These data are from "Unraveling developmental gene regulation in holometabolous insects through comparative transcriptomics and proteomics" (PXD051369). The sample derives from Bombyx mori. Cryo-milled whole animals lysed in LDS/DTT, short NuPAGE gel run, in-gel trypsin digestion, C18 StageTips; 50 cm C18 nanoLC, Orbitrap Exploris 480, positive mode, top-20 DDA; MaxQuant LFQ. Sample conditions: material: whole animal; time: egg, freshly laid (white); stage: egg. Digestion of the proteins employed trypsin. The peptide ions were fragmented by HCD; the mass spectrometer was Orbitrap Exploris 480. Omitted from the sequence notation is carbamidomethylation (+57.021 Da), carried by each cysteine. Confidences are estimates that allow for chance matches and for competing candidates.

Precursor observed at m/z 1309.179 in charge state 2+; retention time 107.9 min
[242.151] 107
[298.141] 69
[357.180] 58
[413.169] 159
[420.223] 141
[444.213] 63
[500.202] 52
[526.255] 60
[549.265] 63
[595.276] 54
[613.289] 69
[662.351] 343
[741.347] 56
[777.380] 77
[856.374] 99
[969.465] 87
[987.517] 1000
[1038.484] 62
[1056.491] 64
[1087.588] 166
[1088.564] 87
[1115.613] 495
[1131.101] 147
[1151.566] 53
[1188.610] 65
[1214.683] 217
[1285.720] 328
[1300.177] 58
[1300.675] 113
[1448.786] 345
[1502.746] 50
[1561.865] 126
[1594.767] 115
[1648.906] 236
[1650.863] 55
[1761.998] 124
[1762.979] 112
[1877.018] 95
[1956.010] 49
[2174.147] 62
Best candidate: LQDSPAEDLSLYAVKPLDLESASR
Certainty: 99%
PTMs: none; Chemical formula: C114H185N29O41; Bonds covered: 16 of 23
What each peak is:
242.151  b(2)
298.141  internal-PAE
357.180  b(3)
413.169  internal-PAED
420.223  y(4)
444.213  b(4)
526.255  internal-PAEDL
549.265  y(5)
595.276  b(6)-17
613.289  internal-PAEDLS
662.351  y(6)
741.347  b(7)
777.380  y(7)
856.374  b(8)
969.465  b(9)
987.517  y(9)
1038.484  b(10)-18
1056.491  b(10)
1087.588  y(20)^2
1115.613  y(10)
1131.101  y(21)^2
1151.566  b(11)-18
1188.610  y(22)^2
1214.683  y(11)
1285.720  y(12)
1300.177  p-18^2
1300.675  p-17^2
1448.786  y(13)
1502.746  b(14)
1561.865  y(14)
1648.906  y(15)
1761.998  y(16)
1877.018  y(17)
1956.010  b(18)
2174.147  y(20)